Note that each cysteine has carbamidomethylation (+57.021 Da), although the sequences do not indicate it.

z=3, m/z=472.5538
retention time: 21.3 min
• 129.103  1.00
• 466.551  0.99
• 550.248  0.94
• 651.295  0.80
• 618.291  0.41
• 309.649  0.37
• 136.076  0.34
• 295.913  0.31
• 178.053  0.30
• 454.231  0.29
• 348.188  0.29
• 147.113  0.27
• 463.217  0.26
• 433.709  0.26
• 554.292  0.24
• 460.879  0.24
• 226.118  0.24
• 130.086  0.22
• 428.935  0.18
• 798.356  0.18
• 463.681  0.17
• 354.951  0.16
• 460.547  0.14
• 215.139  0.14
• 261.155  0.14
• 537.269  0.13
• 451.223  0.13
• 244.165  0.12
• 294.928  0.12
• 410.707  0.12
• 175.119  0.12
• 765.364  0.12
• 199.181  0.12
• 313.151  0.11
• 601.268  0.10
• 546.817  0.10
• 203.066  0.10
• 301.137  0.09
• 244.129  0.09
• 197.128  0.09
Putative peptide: KLDNM[Oxidation]FTSDSNK - 99%
Mods: oxidation on M5
Molecular formula: C58H94N16O23S
Calculated monoisotopic mass: 1414.6398 Da
Explained intensity: 69%
From protein: Nuclear pore complex protein DDB_G0274915 (DDB_G0274915, Q555D2)
Location: 612-623
Organism: Dictyostelium discoideum
Assignments: 129.103: y1-H2O, 130.086: y1-NH3, 147.113: y1, 203.066: internal-SD, 244.129: y2-NH3, 261.155: y2, 301.137: b5-NH3++, 309.649: b5++, 348.188: y3, 433.709: b7++, 451.223: p-CH4SO+++, 454.231: b4-NH3, 463.217: y4, 466.551: p-H2O+++, 550.248: y5, 554.292: b5-CH4SO, 601.268: b5-NH3, 618.291: b5, 651.295: y6, 765.364: b6, 798.356: y7

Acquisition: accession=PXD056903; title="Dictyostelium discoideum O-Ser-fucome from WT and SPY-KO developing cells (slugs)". The sample is from Dictyostelium discoideum. Anti-FOS antibody bead immunoprecipitation from CHAPS lysate, elution with methylfucoside in urea, reduction, alkylation, LysC/trypsin digestion, C18 cleanup; nanoLC 75 min gradient, Q Exactive Plus, stepped HCD, top 20. Sample details: strain: AX3; genotype: wild type; treatment: immunoprecipitation with anti-O-Ser-fucose antibody; extract: anti-FOS immunoprecipitate. The peptides come from proteins digested with trypsin. Note that the data were acquired on Q Exactive Plus with HCD fragmentation.